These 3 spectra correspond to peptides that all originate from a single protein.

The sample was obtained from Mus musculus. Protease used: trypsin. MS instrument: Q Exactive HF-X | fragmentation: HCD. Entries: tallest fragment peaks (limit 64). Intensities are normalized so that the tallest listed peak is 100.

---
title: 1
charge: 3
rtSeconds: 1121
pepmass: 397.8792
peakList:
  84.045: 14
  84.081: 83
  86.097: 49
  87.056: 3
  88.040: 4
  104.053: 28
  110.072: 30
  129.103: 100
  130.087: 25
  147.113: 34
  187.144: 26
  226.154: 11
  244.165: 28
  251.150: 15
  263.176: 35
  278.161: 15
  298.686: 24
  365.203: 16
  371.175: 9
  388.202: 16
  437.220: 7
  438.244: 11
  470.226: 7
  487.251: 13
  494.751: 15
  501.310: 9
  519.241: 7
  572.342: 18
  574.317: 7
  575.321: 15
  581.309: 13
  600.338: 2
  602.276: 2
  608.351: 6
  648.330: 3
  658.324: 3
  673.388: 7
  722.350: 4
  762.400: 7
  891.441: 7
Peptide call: KMQMTAEKPK
Estimated confidence: firm
Also possible: none
Matched peaks: 84.045 -> immonium E-H2O | 84.081 -> immonium K-NH3 | 104.053 -> immonium M | 129.103 -> y1-H2O | 130.087 -> y1-NH3 | 147.113 -> y1 | 226.154 -> y2-H2O | 244.165 -> y2 | 278.161 -> y5-NH3²⁺ | 371.175 -> b3-NH3 | 388.202 -> b3 | 501.310 -> y4 | 519.241 -> b4 | 572.342 -> y5 | 602.276 -> b5-H2O | 673.388 -> y6

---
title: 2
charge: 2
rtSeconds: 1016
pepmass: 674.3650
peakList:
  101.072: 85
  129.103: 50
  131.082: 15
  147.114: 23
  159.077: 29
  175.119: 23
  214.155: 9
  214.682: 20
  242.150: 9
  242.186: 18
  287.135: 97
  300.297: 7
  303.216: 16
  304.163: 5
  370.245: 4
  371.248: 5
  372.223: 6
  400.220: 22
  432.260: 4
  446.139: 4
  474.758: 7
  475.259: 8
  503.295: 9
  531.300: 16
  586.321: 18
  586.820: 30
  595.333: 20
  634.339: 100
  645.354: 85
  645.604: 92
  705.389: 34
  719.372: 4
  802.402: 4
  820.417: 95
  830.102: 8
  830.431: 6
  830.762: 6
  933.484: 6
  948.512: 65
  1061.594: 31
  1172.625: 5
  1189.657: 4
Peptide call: SAQLKDTTAERK
Estimated confidence: firm
Also possible: none
Matched peaks: 101.072 -> immonium Q | 129.103 -> y1-H2O | 131.082 -> a2 | 147.114 -> y1 | 159.077 -> b2 | 214.155 -> internal QL-CO | 242.150 -> internal QL | 242.186 -> internal LK | 287.135 -> b3 | 303.216 -> y2 | 370.245 -> internal QLK | 372.223 -> a4 | 400.220 -> b4 | 432.260 -> y3 | 474.758 -> y8²⁺ | 475.259 -> y8²⁺ M+1 | 503.295 -> y4 | 531.300 -> y9²⁺ | 586.820 -> y10-NH3²⁺ | 595.333 -> y10²⁺ | 705.389 -> y6 | 802.402 -> y7-H2O | 820.417 -> y7 | 948.512 -> y8 | 1061.594 -> y9 | 1172.625 -> y10-NH3 | 1189.657 -> y10

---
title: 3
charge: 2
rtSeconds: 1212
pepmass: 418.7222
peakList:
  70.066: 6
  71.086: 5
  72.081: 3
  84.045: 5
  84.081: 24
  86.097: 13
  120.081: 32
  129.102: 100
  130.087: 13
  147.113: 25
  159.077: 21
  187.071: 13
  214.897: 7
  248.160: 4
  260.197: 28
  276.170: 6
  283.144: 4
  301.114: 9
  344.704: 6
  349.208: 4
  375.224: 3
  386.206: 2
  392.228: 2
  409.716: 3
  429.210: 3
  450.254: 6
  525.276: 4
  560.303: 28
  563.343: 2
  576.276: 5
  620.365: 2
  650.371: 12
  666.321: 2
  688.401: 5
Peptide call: GESLTTTK
Estimated confidence: firm
Also possible: none
Matched peaks: 84.045 -> immonium E-H2O | 84.081 -> immonium K-NH3 | 86.097 -> immonium L/I | 129.102 -> y1-H2O | 130.087 -> y1-NH3 | 147.113 -> y1 | 159.077 -> a2 | 187.071 -> b2 | 248.160 -> y2 | 349.208 -> y3 | 409.716 -> precursor-H2O²⁺ | 450.254 -> y4 | 563.343 -> y5 | 650.371 -> y6

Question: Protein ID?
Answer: Cytoskeleton-associated protein 2 (Ckap2, Q3V1H1).

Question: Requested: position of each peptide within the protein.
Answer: KMQMTAEKPK (152-161), GESLTTTK (195-202), SAQLKDTTAERK (346-357).

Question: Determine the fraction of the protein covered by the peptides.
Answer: The peptides cover 30 of the 664 residues, i.e. 5%.